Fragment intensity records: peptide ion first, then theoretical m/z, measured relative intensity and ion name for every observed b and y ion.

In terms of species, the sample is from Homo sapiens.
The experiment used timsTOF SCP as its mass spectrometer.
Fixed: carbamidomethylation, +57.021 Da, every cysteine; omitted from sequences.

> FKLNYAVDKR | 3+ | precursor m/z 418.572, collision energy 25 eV
-----
276.171 266 [b2]
303.214 449 [y2]
389.255 587 [b3]
418.241 560 [y3]
418.737 1000 [b7^2]
517.309 615 [y4]
553.819 807 [y9^2]
588.346 266 [y5]
666.361 542 [b5]
737.398 349 [b6]
751.410 560 [y6]
865.453 367 [y7]
978.537 349 [y8]
-----

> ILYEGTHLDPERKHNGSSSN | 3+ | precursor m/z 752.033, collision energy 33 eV
-----
227.175 287 [b2]
307.125 234 [y3]
390.239 431 [b3]
451.178 163 [y5]
493.742 368 [y9^2]
519.281 177 [b4]
565.221 335 [y6]
606.789 1000 [y11^2]
702.280 364 [y7]
720.845 378 [y13^2]
789.374 325 [y14^2]
814.409 163 [b7]
868.409 321 [y16^2]
932.930 287 [y17^2]
986.476 115 [y9]
1014.462 464 [y18^2]
1042.520 344 [b9]
1061.519 330 [b19^2]
1212.572 110 [y11]
1327.599 258 [y12]
-----

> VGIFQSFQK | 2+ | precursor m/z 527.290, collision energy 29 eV
-----
270.181 237 [b3]
275.171 746 [y2]
422.240 710 [y3]
509.272 1000 [y4]
545.308 333 [b5]
637.330 763 [y5]
784.399 474 [y6]
897.483 631 [y7]
954.504 605 [y8]
-----

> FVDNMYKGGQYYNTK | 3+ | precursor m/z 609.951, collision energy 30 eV
-----
247.144 327 [b2]
248.160 302 [y2]
362.171 802 [b3]
362.203 469 [y3]
476.214 376 [b4]
478.221 636 [b8^2]
525.267 938 [y4]
529.767 846 [y9^2]
607.254 123 [b5]
611.299 605 [y10^2]
652.292 204 [b11^2]
676.819 685 [y11^2]
688.330 642 [y5]
733.824 432 [b12^2]
733.840 778 [y12^2]
791.354 1000 [y13^2]
816.389 117 [y6]
840.888 839 [y14^2]
841.369 352 [b14^2]
873.410 321 [y7]
930.432 161 [y8]
1058.526 241 [y9]
1221.590 62 [y10]
1352.630 142 [y11]
-----